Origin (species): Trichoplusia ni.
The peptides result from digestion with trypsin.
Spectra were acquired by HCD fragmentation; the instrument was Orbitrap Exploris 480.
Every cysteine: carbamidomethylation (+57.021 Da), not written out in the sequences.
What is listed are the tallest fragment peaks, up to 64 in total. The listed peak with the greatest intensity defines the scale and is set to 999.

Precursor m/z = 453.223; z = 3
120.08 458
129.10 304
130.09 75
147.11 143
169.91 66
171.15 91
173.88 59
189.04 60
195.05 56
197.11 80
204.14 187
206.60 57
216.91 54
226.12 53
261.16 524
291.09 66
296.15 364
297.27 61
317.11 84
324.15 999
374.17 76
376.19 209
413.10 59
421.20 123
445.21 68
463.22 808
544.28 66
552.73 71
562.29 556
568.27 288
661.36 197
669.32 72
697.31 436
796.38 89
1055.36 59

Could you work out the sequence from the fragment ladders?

Precursor m/z = 453.223, charge = 3+, neutral mass = 1356.647 Da.

y-ion series, C-terminus onward, starting at 19.018 (water plus a proton):
y1 147.11: +128.09 = K
y2 204.14: +57.03 = G
y3 261.16: +57.02 = G
y4 376.19: +115.03 = D
y5 463.22: +87.03 = S
y6 562.29: +99.07 = V
y7 661.36: +99.07 = V
Last y -> MH+ (whole peptide): 696.29 = a gap (residues unknown)

Reading the b ions from the N-terminus, with a proton (1.007) as the start:
b2 324.15: +323.14 = a gap consistent with H + W
b3 421.20: +97.05 = P
b4 568.27: +147.07 = F
b5 697.31: +129.04 = E
b6 796.38: +99.07 = V

What the steps support is [323.14 Da]PFEVVSDGGK; they leave the rest open.

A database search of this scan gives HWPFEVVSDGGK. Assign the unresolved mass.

HW accounts for the 323.14 gap (calc. 323.138).
The peptide's calculated mass is 1356.646 Da.

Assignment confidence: 0.99
Marked peaks:
147.11 → y1
204.14 → y2
261.16 → y3
376.19 → y4
463.22 → y5
562.29 → y6
661.36 → y7
324.15 → b2
421.20 → b3
568.27 → b4
697.31 → b5
796.38 → b6
129.10 → y1-H2O
130.09 → y1-NH3
445.21 → y5-H2O
544.28 → y6-H2O
296.15 → a2
669.32 → a5
317.11 → int SDGG
374.17 → int PFE
120.08 → imm(F)